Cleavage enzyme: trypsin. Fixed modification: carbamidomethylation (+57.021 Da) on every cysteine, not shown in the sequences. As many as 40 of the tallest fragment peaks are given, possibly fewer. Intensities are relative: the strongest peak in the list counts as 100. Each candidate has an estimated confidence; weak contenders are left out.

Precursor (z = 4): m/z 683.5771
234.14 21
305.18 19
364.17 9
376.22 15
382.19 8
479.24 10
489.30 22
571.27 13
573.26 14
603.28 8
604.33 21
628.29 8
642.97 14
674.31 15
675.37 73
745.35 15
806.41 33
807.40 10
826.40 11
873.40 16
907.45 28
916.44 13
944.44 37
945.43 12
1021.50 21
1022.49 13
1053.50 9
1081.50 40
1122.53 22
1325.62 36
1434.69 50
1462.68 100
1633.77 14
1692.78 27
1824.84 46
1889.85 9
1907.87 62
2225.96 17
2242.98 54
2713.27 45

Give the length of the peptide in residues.
The peptide is 25 residues long.

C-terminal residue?
The residue is lysine (K).

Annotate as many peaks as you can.
234.14,y2+
305.18,y3+
364.17,b7-H2O++
376.22,y4+
382.19,internal HPF
489.30,y5+
573.26,b5+
604.33,y6+
674.31,b6+
675.37,y7+
745.35,b7+
806.41,y8+
873.40,b8+
907.45,y9+
944.44,b9+
1021.50,y10+
1081.50,b10+
1325.62,b12+
1434.69,a13+
1462.68,b13+
1633.77,y15-NH3+
1692.78,b15-H2O+
1824.84,b16+
1907.87,b17-H2O+
2225.96,b20-NH3+
2242.98,b20+

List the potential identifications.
{"RGETETAQAHPFHFTNTMADLAASK": "99%"}

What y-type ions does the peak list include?
y2, y3, y4, y5, y6, y7, y8, y9 and y10.

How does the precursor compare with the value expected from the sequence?
Computed m/z 683.5778, giving -1.0 ppm error.

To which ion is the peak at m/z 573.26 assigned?
The peak at m/z 573.26 is assigned to b5+, which represents the first 5 residues (RGETE), charge 1+.

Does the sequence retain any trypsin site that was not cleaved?
The chain stayed uncut after R1, which makes 1.